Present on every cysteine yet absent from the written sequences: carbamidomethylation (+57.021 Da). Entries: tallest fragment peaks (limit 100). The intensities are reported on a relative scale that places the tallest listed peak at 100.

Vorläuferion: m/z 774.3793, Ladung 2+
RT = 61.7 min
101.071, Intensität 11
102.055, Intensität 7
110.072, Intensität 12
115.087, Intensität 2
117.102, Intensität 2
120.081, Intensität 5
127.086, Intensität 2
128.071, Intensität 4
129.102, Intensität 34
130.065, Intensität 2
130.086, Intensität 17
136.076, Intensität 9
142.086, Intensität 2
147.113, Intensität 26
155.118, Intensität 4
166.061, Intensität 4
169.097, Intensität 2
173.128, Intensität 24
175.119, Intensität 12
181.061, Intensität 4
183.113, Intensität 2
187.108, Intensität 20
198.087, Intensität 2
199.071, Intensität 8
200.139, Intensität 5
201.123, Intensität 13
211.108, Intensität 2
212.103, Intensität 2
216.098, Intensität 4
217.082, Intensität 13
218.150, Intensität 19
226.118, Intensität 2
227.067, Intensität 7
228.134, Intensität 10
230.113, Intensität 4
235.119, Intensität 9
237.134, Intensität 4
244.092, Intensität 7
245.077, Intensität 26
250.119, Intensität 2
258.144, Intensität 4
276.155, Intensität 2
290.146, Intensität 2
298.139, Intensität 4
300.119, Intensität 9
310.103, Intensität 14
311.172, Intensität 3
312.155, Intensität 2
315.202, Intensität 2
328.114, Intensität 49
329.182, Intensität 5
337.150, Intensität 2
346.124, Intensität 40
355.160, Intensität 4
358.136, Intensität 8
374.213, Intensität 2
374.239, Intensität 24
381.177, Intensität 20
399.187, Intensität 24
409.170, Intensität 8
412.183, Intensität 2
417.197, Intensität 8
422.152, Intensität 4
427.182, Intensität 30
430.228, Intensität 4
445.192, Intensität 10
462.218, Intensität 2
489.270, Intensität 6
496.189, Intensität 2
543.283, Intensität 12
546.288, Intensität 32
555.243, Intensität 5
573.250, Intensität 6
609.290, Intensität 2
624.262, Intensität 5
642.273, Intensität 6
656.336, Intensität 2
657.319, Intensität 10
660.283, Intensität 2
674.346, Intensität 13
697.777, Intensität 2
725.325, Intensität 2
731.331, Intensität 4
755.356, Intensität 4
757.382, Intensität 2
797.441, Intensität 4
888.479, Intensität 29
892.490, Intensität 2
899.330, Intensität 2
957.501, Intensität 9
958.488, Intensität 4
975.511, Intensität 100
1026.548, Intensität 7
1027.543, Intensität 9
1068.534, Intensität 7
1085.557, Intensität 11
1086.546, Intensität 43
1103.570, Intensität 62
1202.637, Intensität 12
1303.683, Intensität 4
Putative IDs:
#1 EDTVQSLTQGDGVAK - 0.99
Modifications: none | Calculated mass: 1546.7475 Da | Error: -2.2 ppm | Intensity explained: 71% | Cleavages seen: 11 of 14 | From protein: Complement C3 (C3, P01024) | Residues: 394-408 | Organism: Homo sapiens | Neutral mass: 1546.744 Da
Assigned peaks:
975.511	y10
1103.570	y11
328.114	b3-H2O
1086.546	y11-NH3
346.124	b3
129.102	y1-H2O
546.288	y6
427.182	b4-H2O
888.479	y9
245.077	b2
147.113	y1
374.239	y4
218.150	y2
130.086	y1-NH3
217.082	a2
201.123	y2-NH3
674.346	y7
543.283	y11-H2O²⁺
1202.637	y12
1085.557	y11-H2O
101.071	Imm-Q
657.319	y7-NH3
445.192	b4
228.134	internal VQ
957.501	y10-H2O
358.136	internal QGDG
417.197	a4
227.067	b2-H2O
102.055	a1
642.273	b6-H2O
573.250	b5
489.270	y5
555.243	b5-H2O
329.182	internal TVQ
200.139	y2-H2O
958.488	y10-NH3
216.098	internal QS
230.113	internal TQ
1303.683	y13
430.228	internal QSLT
755.356	b7-H2O
311.172	internal TVQ-H2O
660.283	b6
656.336	y7-H2O
198.087	internal QS-H2O
757.382	y8-H2O
212.103	internal TQ-H2O

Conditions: The biological source of the sample is Homo sapiens. MS/MS fragmentation: HCD.